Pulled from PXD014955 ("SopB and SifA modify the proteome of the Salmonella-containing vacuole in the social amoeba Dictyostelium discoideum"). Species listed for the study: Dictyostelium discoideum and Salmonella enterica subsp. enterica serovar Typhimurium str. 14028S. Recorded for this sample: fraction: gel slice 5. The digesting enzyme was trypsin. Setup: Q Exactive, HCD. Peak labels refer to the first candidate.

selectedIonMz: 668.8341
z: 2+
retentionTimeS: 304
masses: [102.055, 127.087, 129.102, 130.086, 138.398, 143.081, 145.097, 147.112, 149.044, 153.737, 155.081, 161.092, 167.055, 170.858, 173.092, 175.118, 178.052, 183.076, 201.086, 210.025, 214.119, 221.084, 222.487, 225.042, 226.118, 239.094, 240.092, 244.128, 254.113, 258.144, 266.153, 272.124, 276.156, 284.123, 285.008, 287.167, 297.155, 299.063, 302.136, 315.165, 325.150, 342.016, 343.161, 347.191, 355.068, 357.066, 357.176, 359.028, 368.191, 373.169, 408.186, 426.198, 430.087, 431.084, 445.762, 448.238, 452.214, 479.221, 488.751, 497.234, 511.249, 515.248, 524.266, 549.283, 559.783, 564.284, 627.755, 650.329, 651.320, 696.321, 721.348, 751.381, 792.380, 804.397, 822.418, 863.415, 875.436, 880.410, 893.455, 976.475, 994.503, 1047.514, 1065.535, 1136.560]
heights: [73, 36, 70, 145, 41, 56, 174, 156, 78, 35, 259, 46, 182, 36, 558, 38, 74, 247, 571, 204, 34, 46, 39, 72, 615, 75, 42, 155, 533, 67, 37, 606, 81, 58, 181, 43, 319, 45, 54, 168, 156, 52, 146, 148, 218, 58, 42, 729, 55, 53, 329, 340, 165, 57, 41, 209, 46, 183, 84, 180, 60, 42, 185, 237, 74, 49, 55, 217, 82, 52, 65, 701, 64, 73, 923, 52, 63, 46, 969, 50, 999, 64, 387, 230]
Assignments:
147.112 → y1
276.156 → y2
347.191 → y3
448.238 → y4
549.283 → y5
650.329 → y6
751.381 → y7
822.418 → y8
893.455 → y9
994.503 → y10
1065.535 → y11
1136.560 → y12
201.086 → b2
272.124 → b3
343.161 → b4
515.248 → b6
129.102 → y1-H2O
130.086 → y1-NH3
258.144 → y2-H2O
804.397 → y8-H2O
875.436 → y9-H2O
488.751 → y10-H2O^2+
1047.514 → y11-H2O
524.266 → y11-H2O^2+
559.783 → y12-H2O^2+
183.076 → b2-H2O
254.113 → b3-H2O
325.150 → b4-H2O
426.198 → b5-H2O
497.234 → b6-H2O
102.055 → a1
173.092 → a2
244.128 → a3
315.165 → a4
143.081 → internal AA
214.119 → internal AAA
284.123 → internal TAE-H2O
302.136 → internal TAE
Putative peptide: EAAATAATTTTAEK (very high)
PTMs: none
Molecular formula: C54H93N15O24
Precursor error: +1.4 ppm
Matched intensity: 65%
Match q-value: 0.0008
Source protein: Uncharacterized protein (DDB_G0268236, Q55F70)
Protein's organism: Dictyostelium discoideum